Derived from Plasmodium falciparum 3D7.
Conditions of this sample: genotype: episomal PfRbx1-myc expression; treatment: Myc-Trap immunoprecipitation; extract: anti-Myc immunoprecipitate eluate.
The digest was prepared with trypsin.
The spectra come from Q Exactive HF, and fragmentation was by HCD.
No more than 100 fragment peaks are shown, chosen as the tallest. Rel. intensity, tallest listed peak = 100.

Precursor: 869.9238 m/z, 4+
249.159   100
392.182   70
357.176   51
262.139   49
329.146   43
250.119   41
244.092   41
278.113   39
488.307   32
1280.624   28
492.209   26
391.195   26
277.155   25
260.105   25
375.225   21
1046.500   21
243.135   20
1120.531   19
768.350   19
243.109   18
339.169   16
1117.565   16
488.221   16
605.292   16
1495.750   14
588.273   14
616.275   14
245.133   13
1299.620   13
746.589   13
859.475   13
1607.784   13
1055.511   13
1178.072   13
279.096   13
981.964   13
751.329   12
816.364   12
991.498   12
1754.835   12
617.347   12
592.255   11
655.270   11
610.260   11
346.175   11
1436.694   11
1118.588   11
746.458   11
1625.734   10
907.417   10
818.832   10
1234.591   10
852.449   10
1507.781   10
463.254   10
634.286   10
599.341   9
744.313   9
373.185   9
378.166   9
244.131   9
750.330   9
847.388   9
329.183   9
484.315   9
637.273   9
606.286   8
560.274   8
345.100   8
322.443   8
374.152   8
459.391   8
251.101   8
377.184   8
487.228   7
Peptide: IYDVNYINELMQNLEESKYEENKELIDK
Confidence: 0.90
Molecular formula: C153H238N36O54S | Monoisotopic mass: 3475.6705 Da | Precursor mass error: -1.3 ppm | Matched intensity: 52% | Cleavages seen: 13 of 27 | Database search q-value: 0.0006
Labelled peaks: y_2-H2O at 244.13, a_2 at 249.16, y_2 at 262.14, b_2 at 277.16, internal DVN at 329.15, internal INE at 357.18, y_3 at 375.23, internal YDV at 378.17, internal NYI at 391.20, b_3 at 392.18, internal LMQN at 487.23, y_4 at 488.31, internal YDVN at 492.21, b_5-NH3 at 588.27, y_5-H2O at 599.34, b_5 at 605.29, y_5 at 617.35, b_6-NH3 at 751.33, b_6 at 768.35, y_7 at 859.48, y_17-NH3++ at 1046.50, y_9 at 1117.57, y_18++ at 1120.53, y_10 at 1280.62, y_23++ at 1436.69, y_12 at 1495.75, y_13-NH3 at 1607.78